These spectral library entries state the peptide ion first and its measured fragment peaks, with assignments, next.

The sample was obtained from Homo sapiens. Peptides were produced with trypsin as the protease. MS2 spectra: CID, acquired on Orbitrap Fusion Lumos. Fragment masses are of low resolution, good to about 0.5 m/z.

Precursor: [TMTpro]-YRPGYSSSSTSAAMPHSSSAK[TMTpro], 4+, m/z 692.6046
207.11 4
235.17 11
322.12 6
419.71 5
451.38 31 y1+
460.72 4 y6++
463.21 4
500.22 21
509.34 39 y7++
510.11 12
522.30 30 y2+
534.25 7
574.89 7
609.42 18 y3+
612.23 4
621.23 6
653.24 4
659.71 11
660.40 4
662.51 52 b16+++
663.49 4
674.35 8
677.11 4
679.13 8
682.13 4
683.68 38
696.25 17 y4+ or b10++
714.40 17
735.06 6
743.33 7
751.12 4
765.58 7
766.38 4
768.20 5
773.33 4
775.06 14 b12++
783.38 36 y5+ or y13++
784.33 7
810.57 100 b13++
811.46 17
822.88 5
825.42 5
859.74 5
861.97 4
863.62 13
864.41 7
869.67 20
870.38 25 y15++
871.67 10
876.06 87 b14++
876.93 10
920.51 5 y6+
924.58 4
942.50 4
957.98 12
959.33 9
960.48 11
961.68 9
1017.56 11 y7+
1222.48 5
1223.68 11
1225.79 4
1228.72 5
1229.54 7
Assignment confidence: confident

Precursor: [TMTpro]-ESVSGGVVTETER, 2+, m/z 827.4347
405.19 11 y3+
434.28 22 b1+
497.22 8
521.24 12 b2+
522.76 9
539.61 9
602.37 13 b3-H2O+
604.31 29
605.34 9
620.34 9 b3+
635.27 12 y5+
699.56 21
707.37 10 b4+
717.48 33
727.40 26
734.46 9 y6+
735.47 10
737.41 8
753.27 12
755.48 11
763.24 12
766.36 15
767.18 8
774.88 63
778.58 21
787.54 10
791.45 18
794.34 15
795.49 100
796.44 9
805.47 20
806.49 13
807.75 12
809.39 44
810.22 18
811.60 23
818.39 53 prec-H2O++
920.36 12 b7+
932.43 39
933.38 8
939.11 39
1019.53 16 b8+
1020.31 8
1034.50 28 y10+
1035.43 10 y10+ isotope
1047.51 19
1053.20 8
1110.38 14
1133.59 10 y11+
1160.59 27
1161.59 17
1162.81 16
1163.69 20
1220.61 48 y12+
1479.67 11 b12+
1480.64 12 b12+ isotope
1492.70 10
1493.71 33
1494.75 21
1495.70 18
1496.69 8
1497.76 13
1498.71 28
1499.62 39
Assignment confidence: confident

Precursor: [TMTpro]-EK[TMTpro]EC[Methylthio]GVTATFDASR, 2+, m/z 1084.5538
333.26 14 y3+
369.17 12
507.34 15
727.45 21
767.27 11 y7+
820.14 12
835.44 55
852.29 15
866.65 20
868.33 48 y8+
878.59 17
880.48 17
918.44 13 b11++
922.15 75
932.85 18
945.54 11
953.34 55
966.40 21
968.36 26
970.50 12
972.34 13
978.25 15
985.00 12
988.58 31 b13-H2O++
995.49 29 b3+
998.36 18
1001.82 12
1026.98 14
1035.59 13
1040.76 17
1045.04 15
1054.32 27
1055.06 17
1059.80 87
1066.54 16
1075.55 100 prec-H2O++
1087.41 14
1115.48 19
1144.69 12
1165.90 28
1173.28 21 y11+
1225.57 19
1262.92 12
1300.84 19
1302.50 14 y12+
1316.77 38
1364.11 18
1387.16 18
1394.30 41
1431.66 12
1472.65 16 b8+
1518.16 23
1522.22 19
1551.69 14
1561.31 16
1737.52 15
1835.82 38 b11+
1863.93 15
1909.74 15
1938.84 20
1966.81 17
1976.01 12
1989.02 20
1995.83 19
Assignment confidence: confident

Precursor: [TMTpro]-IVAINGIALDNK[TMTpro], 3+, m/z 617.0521
305.23 7
388.28 16
397.08 11
424.30 8
432.81 9 y5++
436.73 14 b6++
437.35 3
440.44 3
451.34 20 y1+
452.27 25
470.43 9
479.46 5
482.26 6
484.50 4
489.34 4
493.43 39 b7++
517.48 4 b2+
518.36 6
519.69 4
520.42 7
522.51 4
528.98 100 b8++
531.59 10
532.33 5
548.38 5
564.48 4
565.39 21 y2+
566.37 6 y2+ isotope
573.14 6
575.00 3 y8++
576.97 4
579.21 3
585.58 54 b9++
588.36 9 b3+
589.30 17
590.18 3
595.23 4
599.31 18
600.31 3
605.12 13
605.84 4
607.97 13
611.06 25 prec-H2O+++
642.92 5 b10++
663.33 12 y3-NH3+
680.37 29 y3+
681.35 6 y3+ isotope
699.71 8
700.41 8
701.42 6
775.28 3
776.44 7 y4-NH3+
792.45 3
793.48 18 y4+
794.41 3 y4+ isotope
815.42 4 b5+
847.50 5 y5-NH3+
864.46 12 y5+
872.51 7 b6+
873.53 3 b6+ isotope
985.59 8 b7+
986.58 3 b7+ isotope
1056.54 8
1057.53 5
Assignment confidence: confident